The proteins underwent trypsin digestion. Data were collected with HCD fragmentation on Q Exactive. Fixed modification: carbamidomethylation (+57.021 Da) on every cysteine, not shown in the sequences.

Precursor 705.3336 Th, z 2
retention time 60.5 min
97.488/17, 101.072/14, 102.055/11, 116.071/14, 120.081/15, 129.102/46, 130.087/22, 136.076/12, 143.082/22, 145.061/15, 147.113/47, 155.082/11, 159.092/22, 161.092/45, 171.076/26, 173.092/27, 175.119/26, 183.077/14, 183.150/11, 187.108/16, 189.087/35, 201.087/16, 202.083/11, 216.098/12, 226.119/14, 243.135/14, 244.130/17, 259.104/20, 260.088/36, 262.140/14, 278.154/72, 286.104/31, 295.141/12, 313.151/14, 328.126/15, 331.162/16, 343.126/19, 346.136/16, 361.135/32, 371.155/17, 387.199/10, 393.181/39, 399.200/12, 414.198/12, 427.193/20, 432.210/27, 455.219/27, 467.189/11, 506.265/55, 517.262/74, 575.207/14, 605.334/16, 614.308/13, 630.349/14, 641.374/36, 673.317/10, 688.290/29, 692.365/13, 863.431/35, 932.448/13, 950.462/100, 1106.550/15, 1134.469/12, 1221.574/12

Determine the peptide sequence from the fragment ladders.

With m/z 705.3336 and charge 2+, the precursor has a neutral mass of 1408.653 Da.

From the C-terminus, the y series, with water plus one proton (19.018) as its origin:
y1 147.113: +128.095 = K
y2 278.154: +131.041 = M
y3 393.181: +115.027 = D
y4 506.265: +113.084 = L/I
y5 605.334: +99.069 = V
y6 692.365: +87.031 = S
y8 863.431: +171.066 = a gap consistent with G + N
y9 950.462: +87.031 = S
y 1106.550: +156.088 = a gap consistent with R, or G + V
y 1221.574: +115.024 = D
MH+ - last y ion: 188.09 = a gap consistent with S + T

b ions read from the N-terminal end; the starting point is a proton (1.007):
b2 189.087: +188.080 = a gap consistent with G + M, or S + T
b4 361.135: +172.048 = a gap consistent with D + G

From b 361.135, y 1106.550 and the neutral mass: 57.02 = G
From b 361.135, y 950.462 and the neutral mass: 99.07 = V

These singly charged ions give only part of the sequence: [188.080 Da]DGVS[171.066 Da]SVLDMK. L is written for L/I.

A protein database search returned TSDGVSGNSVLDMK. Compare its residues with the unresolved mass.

188.080 = TS (calculated 188.080)
171.066 = GN (calculated 171.064)
Total: 1408.650 Da calculated, 1408.653 Da from the precursor.

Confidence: secure
Peak labels: 950.462 [y9] | 278.154 [y2] | 506.265 [y4] | 147.113 [y1] | 129.102 [y1-H2O] | 161.092 [a2] | 393.181 [y3] | 260.088 [internal SDG] | 863.431 [y8] | 189.087 [b2] | 361.135 [b4] | 286.104 [b3-H2O] | 171.076 [b2-H2O] | 130.087 [y1-NH3] | 259.104 [internal SGN] | 343.126 [b4-H2O] | 244.130 [internal GVS] | 346.136 [internal SGNS] | 605.334 [y5] | 187.108 [internal VS] | 1106.550 [y11] | 145.061 [internal SG] | 226.119 [internal GVS-H2O] | 692.365 [y6] | 932.448 [y9-H2O] | 1221.574 [y12] | 202.083 [internal NS]